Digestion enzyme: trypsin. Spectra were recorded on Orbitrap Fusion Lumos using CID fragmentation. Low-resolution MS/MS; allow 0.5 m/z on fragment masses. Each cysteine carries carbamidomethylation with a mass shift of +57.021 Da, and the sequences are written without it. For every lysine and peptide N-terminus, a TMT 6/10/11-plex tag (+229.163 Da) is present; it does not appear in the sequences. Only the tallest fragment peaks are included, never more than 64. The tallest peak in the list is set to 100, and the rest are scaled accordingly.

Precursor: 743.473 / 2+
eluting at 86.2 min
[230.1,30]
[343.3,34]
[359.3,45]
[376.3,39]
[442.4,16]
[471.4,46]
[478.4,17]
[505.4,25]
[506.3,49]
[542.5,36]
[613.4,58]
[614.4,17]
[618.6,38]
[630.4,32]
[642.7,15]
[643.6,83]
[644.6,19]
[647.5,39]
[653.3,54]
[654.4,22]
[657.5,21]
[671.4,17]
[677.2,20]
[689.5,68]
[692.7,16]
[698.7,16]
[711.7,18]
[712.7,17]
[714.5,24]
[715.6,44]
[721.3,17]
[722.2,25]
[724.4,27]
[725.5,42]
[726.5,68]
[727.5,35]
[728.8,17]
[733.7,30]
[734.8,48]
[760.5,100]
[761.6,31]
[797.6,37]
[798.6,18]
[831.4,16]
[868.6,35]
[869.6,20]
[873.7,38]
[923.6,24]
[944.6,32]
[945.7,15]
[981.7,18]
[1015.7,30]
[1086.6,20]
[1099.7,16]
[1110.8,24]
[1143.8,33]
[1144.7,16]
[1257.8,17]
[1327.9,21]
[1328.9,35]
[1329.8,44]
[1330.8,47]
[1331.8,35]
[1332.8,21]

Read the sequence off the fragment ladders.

The neutral mass of the precursor (m/z 743.473, 2+) is 1484.931 Da.

Stepping through the y ions from the C-terminus, beginning from water plus a proton (19.018):
y1 376.3: +357.3 = K(+229.16)
y2 505.4: +129.1 = E
y3 618.6: +113.2 = L/I
y4 689.5: +70.9 = A
y5 760.5: +71.0 = A
y6 873.7: +113.2 = L/I
y7 944.6: +70.9 = A
y8 1015.7: +71.1 = A
y9 1143.8: +128.1 = Q
From the last y ion up to MH+: 342.1 = L/I with the terminal +229.16

b series, reading in from the N-terminus, initial value a proton (1.007):
b1 343.3: +342.3 = L/I with the terminal +229.16
b2 471.4: +128.1 = Q
b3 542.5: +71.1 = A
b4 613.4: +70.9 = A
b5 726.5: +113.1 = L/I
b6 797.6: +71.1 = A
b7 868.6: +71.0 = A
b8 981.7: +113.1 = L/I
b9 1110.8: +129.1 = E
Last b ion to MH+ minus water: 357.1 = K(+229.16)

Match = LQAAIAALEK, mass (calc.) = 1484.933 Da. Note that the steps do not separate L from I.

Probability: 99%
Assigned peaks: b1 = 343.3, y1 = 376.3, b2 = 471.4, y2 = 505.4, b3 = 542.5, b4 = 613.4, b4 M+1 = 614.4, y3 = 618.6, y4-H2O = 671.4, y4 = 689.5, b5 = 726.5, b5 M+1 = 727.5, prec-H2O(2+) = 734.8, y5 = 760.5, y5 M+1 = 761.6, b6 = 797.6, b6 M+1 = 798.6, b7 = 868.6, b7 M+1 = 869.6, y6 = 873.7, y7 = 944.6, y7 M+1 = 945.7, b8 = 981.7, y8 = 1015.7, b9 = 1110.8, y9 = 1143.8, y9 M+1 = 1144.7